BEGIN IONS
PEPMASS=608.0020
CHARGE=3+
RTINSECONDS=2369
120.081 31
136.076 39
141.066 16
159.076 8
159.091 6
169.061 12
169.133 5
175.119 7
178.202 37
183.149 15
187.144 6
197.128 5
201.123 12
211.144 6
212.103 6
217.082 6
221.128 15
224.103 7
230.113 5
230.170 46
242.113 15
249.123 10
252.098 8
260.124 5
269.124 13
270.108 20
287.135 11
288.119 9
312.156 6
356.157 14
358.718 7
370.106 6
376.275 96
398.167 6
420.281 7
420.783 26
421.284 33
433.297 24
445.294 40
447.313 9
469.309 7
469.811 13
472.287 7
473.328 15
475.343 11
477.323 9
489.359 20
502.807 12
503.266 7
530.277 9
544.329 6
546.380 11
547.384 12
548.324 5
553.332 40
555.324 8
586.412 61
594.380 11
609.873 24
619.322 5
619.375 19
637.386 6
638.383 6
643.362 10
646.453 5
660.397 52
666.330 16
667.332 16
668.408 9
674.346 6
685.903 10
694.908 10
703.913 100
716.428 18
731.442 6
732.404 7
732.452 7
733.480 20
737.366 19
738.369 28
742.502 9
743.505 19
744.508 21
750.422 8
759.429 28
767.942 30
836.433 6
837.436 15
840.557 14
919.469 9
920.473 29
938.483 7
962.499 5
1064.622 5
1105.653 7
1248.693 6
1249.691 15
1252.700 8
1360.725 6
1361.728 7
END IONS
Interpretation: (+42.01)-SGTQSTITDRFPLK(+229.16), secure, 99%
Mods: acetylation on the N-terminus and a TMT 6/10/11-plex tag on K14
Elemental formula: C77[13C]4H133N20[15N]O26
Monoisotopic mass: 1820.9835 Da
Precursor mass error: +0.4 ppm
Share of listed intensity explained: 47%
Cleavages seen: 11 of 13
Protein: Rho guanine nucleotide exchange factor 12 (Arhgef12, Q8R4H2)
Location: 2-15
Organism: Mus musculus
Order not fixed by the main ion series: S1-T3
Peak identities: {"376.275": "y1", "489.359": "y2", "586.412": "y3", "733.480": "y4", "445.294": "y5++", "502.807": "y6++", "1105.653": "y7", "553.332": "y7++", "609.873": "y8++", "660.397": "y9++", "703.913": "y10++", "767.942": "y11++", "288.119": "b3", "544.329": "y7-H2O++", "694.908": "y10-H2O++", "759.429": "y11-NH3++", "169.061": "b2-H2O", "270.108": "b3-H2O", "398.167": "b4-H2O", "159.076": "a2", "260.124": "a3", "183.149": "int PL-CO", "211.144": "int PL", "212.103": "int TQ-H2O", "217.082": "int TD", "230.113": "int TQ", "269.124": "int GTQ-H2O", "287.135": "int GTQ", "120.081": "imm. F", "230.170": "intact tag"}

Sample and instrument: Biological source: Mus musculus. Sample conditions: run type: fraction series; material: liver; genotype: Hlcs floxed; time: 24 h fasted; tmt mix: eGFP-injected control and iCre-injected Hlcs liver knockout; fraction: 1. Proteins were proteolysed with trypsin. Spectra were acquired by HCD fragmentation; the instrument was Orbitrap Fusion Lumos.